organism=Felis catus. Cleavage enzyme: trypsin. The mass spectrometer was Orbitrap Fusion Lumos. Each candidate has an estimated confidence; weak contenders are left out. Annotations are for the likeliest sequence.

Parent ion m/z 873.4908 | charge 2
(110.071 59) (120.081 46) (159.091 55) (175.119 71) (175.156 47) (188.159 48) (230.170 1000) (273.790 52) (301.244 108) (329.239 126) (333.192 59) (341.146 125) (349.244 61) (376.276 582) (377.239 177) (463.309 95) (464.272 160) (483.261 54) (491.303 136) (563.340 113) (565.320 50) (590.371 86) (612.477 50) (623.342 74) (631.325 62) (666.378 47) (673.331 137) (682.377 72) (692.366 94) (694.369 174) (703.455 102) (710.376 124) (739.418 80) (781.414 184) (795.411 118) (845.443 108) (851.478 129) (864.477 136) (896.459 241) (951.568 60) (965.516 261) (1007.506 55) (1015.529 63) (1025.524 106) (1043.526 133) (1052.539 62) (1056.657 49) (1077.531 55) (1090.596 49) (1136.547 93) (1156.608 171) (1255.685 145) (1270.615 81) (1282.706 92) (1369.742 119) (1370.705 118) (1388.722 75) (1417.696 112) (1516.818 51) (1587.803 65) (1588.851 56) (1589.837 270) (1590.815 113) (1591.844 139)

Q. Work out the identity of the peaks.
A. 376.276 is y(1) +K[TMT6plex], 491.303 is y(2) +D, 590.371 is y(3) +V, 703.455 is y(4) +L, 951.568 is y(6) +TF, 1282.706 is y(9) +TET, 1369.742 is y(10) +S, 377.239 is b(1) +[TMT6plex]-F, 464.272 is b(2) +S, 565.320 is b(3) +T, 694.369 is b(4) +E, 795.411 is b(5) +T, 896.459 is b(6) +T, 1043.526 is b(7) +F, 1156.608 is b(8) +L, 1255.685 is b(9) +V, 1370.705 is b(10) +D, 1025.524 is b(7)-18, 349.244 is a(1), 1015.529 is a(7), 864.477 is parent-18^2, 120.081 is imm F, 230.170 is tag ion

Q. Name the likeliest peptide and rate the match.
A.
1) [TMT6plex]-FSTETTFLVDK[TMT6plex] (99%)

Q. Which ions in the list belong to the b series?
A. b1, b2, b3, b4, b5, b6, b7, b8, b9 and b10.

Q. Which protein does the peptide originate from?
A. Coatomer subunit delta (ARCN1, A0ABI8ACA0), residues 474 to 484.

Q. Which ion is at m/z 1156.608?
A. Assignment for m/z 1156.608: b(8), i.e. the first 8 residues (FSTETTFL), charge 1+.

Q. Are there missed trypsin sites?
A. Zero missed sites.